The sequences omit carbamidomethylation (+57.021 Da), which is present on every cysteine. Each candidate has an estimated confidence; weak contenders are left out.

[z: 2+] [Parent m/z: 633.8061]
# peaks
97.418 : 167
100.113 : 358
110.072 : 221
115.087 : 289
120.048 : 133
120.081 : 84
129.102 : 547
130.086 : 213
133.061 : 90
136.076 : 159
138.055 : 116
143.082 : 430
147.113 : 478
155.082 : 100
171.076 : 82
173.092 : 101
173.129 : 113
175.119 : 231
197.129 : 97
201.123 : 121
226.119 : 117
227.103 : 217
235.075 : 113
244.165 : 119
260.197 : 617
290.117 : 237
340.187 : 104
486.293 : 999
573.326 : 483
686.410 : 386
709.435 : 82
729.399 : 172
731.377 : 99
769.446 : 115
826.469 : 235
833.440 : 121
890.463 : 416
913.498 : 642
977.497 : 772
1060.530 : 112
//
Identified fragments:
ion	m/z
y4	486.29
y9	977.50
y9-64	913.50
y2	260.20
y1-18	129.10
y5	573.33
y1	147.11
b2	143.08
y8	890.46
y6	686.41
a2	115.09
b3	290.12
y8-64	826.47
PE internal	227.10
y1-17	130.09
LS internal	201.12
y7	833.44
b3-64	226.12
y7-64	769.45
LS-28 internal	173.13
M(ox)S internal	235.08
y10-64	1060.53
PEL internal	340.19
Match: AAM(ox)SGM(ox)LSPELK - 0.99
Modified residues: oxidation on M3 and oxidation on M6 | Formula: C52H91N13O19S2 | Mass error: -1.5 ppm | Share of listed intensity explained: 77% | Backbone bonds with an ion: 9 of 11 | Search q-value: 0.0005 | Measured neutral mass: 1265.598 Da | Residues whose order the peaks leave open: P9-E10

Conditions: Protein digestion was performed with trypsin. Analysis was carried out on Q Exactive. Note that fragments of known charge are reported as if singly charged.